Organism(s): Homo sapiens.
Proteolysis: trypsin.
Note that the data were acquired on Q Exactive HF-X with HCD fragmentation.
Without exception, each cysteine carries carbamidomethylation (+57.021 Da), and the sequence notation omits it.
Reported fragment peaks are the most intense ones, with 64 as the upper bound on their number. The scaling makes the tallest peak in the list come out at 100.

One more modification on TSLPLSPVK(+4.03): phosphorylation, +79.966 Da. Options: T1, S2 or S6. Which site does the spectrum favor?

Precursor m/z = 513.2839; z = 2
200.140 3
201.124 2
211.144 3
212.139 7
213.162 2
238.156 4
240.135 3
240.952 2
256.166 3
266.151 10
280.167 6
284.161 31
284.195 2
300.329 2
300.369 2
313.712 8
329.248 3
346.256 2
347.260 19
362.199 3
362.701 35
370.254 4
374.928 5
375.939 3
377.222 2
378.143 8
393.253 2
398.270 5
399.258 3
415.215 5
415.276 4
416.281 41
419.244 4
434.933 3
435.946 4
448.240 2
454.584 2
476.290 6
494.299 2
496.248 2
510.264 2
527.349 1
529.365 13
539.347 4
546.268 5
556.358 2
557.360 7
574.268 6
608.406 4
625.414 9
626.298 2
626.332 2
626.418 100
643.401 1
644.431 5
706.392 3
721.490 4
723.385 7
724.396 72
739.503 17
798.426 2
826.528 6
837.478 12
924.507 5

With the modification at S6, the peptide reads TSLPLS(+79.97)PVK(+4.03). S6, not S2, is consistent with y(6)²⁺ at 362.701, y(6) at 724.396 and y(7) at 837.478. Modification at S6 explains y(6)²⁺ at 362.701, y(6) at 724.396 and y(7) at 837.478; modification at T1 does not.

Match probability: 99%
Fragment annotation: 201.124 = int SL, 211.144 = int LP, 284.161 = b(3)-H2O, 313.712 = y(6)-H3PO4²⁺, 329.248 = y(3)-H2O, 347.260 = y(3), 362.701 = y(6)²⁺, 370.254 = y(7)-H3PO4²⁺, 378.143 = int PLS(+79.97), 416.281 = y(4)-H3PO4, 419.244 = y(7)²⁺, 494.299 = b(5)-H2O, 496.248 = y(4)-H2O, 529.365 = y(5)-H3PO4, 574.268 = int PLS(+79.97)PV, 626.418 = y(6)-H3PO4, 706.392 = y(6)-H2O, 724.396 = y(6), 739.503 = y(7)-H3PO4, 826.528 = y(8)-H3PO4, 837.478 = y(7), 924.507 = y(8)